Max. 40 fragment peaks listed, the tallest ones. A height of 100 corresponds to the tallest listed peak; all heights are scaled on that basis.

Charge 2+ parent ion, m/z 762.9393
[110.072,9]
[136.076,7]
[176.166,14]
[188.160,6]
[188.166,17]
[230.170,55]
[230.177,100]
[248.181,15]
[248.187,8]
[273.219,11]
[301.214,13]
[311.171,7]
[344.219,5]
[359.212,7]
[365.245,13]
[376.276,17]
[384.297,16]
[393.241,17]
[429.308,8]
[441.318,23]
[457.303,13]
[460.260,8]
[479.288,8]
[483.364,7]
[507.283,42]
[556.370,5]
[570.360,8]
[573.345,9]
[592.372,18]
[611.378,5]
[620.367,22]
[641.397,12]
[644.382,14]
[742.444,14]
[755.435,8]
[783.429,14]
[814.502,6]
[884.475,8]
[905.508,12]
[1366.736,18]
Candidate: [TMT6plex]-ETLAVNYEK[TMT6plex], highly likely, 90%
Modified residues: a TMT 6/10/11-plex tag on the N-terminus and a TMT 6/10/11-plex tag on K9
Formula: C63[13C]8H115N13[15N]2O21
Mass error: +2.6 ppm
Bonds covered: 5 of 8
From protein: Coiled-coil domain-containing protein 6 (CCDC6, Q16204)
Position in protein: 128-136
Taxon: Homo sapiens
Observed mass: 1523.864 Da
Order not fixed by the main ion series: V5-E8
Interpreted peaks: 376.276: y1, 359.212: b1, 460.260: b2, 573.345: b3, 644.382: b4, 136.076: imm. Y, 230.170: intact tag

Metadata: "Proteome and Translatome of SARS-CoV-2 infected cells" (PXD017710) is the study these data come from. Source organism: Homo sapiens. Sample conditions: run type: fraction series; material: cells; fraction: 4. Protein digestion was performed with trypsin. Run on Q Exactive HF, fragmented with HCD.